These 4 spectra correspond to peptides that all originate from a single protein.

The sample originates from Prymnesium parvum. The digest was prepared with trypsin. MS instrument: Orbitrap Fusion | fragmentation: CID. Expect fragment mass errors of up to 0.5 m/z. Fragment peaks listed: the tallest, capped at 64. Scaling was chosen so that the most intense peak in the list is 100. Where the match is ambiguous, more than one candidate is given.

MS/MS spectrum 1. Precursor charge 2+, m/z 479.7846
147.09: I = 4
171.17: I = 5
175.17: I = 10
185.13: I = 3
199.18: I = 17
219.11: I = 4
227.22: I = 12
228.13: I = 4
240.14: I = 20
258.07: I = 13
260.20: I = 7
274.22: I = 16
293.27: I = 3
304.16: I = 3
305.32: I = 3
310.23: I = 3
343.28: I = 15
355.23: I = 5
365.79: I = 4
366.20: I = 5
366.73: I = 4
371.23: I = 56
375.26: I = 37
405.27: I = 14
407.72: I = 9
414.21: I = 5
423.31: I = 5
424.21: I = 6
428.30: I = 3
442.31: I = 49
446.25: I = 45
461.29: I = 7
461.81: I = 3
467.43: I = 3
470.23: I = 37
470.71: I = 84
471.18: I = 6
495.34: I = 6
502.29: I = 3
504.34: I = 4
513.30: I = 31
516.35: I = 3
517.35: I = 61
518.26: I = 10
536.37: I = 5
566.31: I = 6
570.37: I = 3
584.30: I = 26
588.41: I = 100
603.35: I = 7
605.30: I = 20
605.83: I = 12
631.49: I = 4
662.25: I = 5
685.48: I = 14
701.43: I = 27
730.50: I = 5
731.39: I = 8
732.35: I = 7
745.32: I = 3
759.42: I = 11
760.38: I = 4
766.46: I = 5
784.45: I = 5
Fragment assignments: y1 (175.17); y2 (274.22); y3 (375.26); y4 (446.25); y5 (517.35); y6 (588.41); y7 (701.43); y8 2+ (407.72); b3 (258.07); b4 (371.23); b5 (442.31); b6 (513.30); b7 (584.30); b8 (685.48); b9 (784.45); y4-H2O (428.30); y6-H2O (570.37); b3-H2O (240.14); b5-H2O (424.21); b6-H2O (495.34); b7-H2O (566.31); b9-H2O (766.46); a4 (343.28); p-H2O 2+ (470.71); y5 isotope (518.26)
Possible identities: {"GSLIAAATVR": 0.99}

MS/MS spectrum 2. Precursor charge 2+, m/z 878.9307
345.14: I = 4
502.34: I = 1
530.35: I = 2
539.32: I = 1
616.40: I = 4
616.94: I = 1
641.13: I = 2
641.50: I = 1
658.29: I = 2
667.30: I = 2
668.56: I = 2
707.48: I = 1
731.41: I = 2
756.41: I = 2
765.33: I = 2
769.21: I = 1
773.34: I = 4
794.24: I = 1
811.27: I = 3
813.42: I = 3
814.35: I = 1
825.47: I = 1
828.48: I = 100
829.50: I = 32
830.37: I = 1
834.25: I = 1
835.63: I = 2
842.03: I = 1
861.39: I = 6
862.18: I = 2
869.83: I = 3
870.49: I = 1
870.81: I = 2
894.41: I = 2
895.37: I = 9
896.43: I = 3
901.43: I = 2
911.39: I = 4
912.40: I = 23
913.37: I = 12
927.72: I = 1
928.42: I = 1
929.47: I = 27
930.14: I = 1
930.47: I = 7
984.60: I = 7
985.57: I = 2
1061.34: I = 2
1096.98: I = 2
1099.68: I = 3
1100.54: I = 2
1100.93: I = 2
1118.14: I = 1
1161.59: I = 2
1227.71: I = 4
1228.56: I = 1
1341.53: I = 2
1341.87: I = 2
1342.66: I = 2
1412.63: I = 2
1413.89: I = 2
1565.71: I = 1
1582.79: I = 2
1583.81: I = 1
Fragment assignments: y5 (616.40); y6 (731.41); y7 (828.48); y9 (984.60); y10 (1099.68); y11 (1227.71); y13 (1412.63); b3 (345.14); b6 (658.29); b7 (773.34); b9 (929.47); b15 (1582.79); b9-H2O (911.39); b9-NH3 (912.40); a9 (901.43); y7 isotope (829.50); b9-NH3 isotope (913.37); y9 isotope (985.57); y10 isotope (1100.54); y11 isotope (1228.56); b15 isotope (1583.81)
Possible identities: {"MNVANQDGVPDNTLLR": 0.99}

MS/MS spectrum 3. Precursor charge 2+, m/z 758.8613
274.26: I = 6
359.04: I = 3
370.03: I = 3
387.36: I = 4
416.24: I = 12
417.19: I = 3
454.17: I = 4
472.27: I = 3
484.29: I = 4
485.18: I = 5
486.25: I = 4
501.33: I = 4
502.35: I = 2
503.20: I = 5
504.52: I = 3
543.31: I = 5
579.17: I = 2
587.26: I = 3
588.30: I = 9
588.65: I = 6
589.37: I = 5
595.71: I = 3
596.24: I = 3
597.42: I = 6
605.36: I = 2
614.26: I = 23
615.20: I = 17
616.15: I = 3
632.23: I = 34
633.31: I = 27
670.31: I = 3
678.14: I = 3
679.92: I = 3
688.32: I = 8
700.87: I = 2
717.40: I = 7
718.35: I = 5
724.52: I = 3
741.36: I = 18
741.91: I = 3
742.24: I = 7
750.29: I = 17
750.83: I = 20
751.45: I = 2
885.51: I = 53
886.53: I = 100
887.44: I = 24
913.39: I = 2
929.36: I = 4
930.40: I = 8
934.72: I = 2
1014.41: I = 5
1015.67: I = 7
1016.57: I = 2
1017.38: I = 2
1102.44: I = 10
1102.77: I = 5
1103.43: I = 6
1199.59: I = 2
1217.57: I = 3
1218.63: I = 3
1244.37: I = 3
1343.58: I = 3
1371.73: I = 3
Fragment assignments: y2 (274.26); y3 (387.36); y4 (501.33); y5 (588.30); y6 (717.40); y8 (885.51); y13 2+ (688.32); b5 (416.24); b6 (503.20); b7 (632.23); b10 (929.36); y4-NH3 (484.29); y11-NH3 (1199.59); b6-H2O (485.18); b7-H2O (614.26); a12 (1102.44); p-NH3 2+ (750.83); b5 isotope (417.19)
Possible identities: {"AASADSEPAESNIVR": 0.99}

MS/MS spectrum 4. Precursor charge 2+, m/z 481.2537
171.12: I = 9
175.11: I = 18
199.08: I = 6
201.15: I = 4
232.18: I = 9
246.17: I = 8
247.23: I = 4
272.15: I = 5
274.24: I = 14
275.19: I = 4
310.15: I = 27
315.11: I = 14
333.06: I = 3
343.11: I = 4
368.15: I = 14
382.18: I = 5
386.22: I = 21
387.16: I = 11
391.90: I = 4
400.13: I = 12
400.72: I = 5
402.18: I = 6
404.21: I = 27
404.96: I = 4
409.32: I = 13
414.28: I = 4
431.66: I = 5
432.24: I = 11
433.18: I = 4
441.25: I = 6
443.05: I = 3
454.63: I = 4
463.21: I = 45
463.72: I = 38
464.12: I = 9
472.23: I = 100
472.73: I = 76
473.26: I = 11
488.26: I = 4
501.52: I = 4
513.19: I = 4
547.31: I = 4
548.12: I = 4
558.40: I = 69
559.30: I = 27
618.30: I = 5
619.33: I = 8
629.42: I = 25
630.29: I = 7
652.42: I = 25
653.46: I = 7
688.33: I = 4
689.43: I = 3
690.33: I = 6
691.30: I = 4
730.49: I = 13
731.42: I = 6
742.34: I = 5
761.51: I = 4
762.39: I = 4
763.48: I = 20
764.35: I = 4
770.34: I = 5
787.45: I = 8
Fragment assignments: y1 (175.11); y2 (274.24); y5 (558.40); y6 (629.42); y7 (730.49); y8 2+ (409.32); b3 (232.18); b5 (404.21); b8 (688.33); b9 (787.45); b5-H2O (386.22); b9-NH3 (770.34); a7 (547.31); b4-H2O or y6 2+ (315.11); p-H2O 2+ (472.23); y5 isotope (559.30); y6 isotope (630.29); y7 isotope (731.42)
Possible identities: {"SGSTAGNLVR": 0.99}

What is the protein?
Myosin motor domain-containing protein (AB1Y20_021352, A0AB34JKD2).